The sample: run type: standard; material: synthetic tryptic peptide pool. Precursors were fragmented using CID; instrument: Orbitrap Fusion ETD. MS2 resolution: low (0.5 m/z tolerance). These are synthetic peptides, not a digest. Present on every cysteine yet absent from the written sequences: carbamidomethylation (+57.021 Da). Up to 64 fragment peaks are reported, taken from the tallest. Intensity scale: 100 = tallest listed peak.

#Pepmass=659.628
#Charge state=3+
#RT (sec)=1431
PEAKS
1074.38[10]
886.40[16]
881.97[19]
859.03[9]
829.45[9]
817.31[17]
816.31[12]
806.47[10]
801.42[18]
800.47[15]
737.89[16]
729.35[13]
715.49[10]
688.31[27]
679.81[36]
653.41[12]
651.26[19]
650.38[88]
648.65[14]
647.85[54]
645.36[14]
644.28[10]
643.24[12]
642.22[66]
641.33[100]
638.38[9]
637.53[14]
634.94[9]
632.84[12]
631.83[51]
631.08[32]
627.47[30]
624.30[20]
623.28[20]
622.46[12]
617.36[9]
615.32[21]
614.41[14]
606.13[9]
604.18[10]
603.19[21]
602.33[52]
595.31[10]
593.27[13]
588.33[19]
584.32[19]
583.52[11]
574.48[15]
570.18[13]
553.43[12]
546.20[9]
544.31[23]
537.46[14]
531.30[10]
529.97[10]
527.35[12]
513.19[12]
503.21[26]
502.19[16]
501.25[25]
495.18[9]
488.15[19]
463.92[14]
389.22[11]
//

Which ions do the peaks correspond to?
389.22: y3
503.21: y4
602.33: y5
715.49: y6
829.45: y7
886.40: y8
647.85: y11(2+)
546.20: b8(2+)
631.83: b10(2+)
688.31: b11(2+)
737.89: b12(2+)
859.03: b14(2+)
584.32: y5-18
603.19: y5 M+1

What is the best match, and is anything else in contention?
{"QCHEQNM[Oxidation]FGNIVNQNK": 0.99}

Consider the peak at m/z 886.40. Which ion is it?
m/z 886.40 is identified as y8, representing the last 8 residues (GNIVNQNK), charge 1+.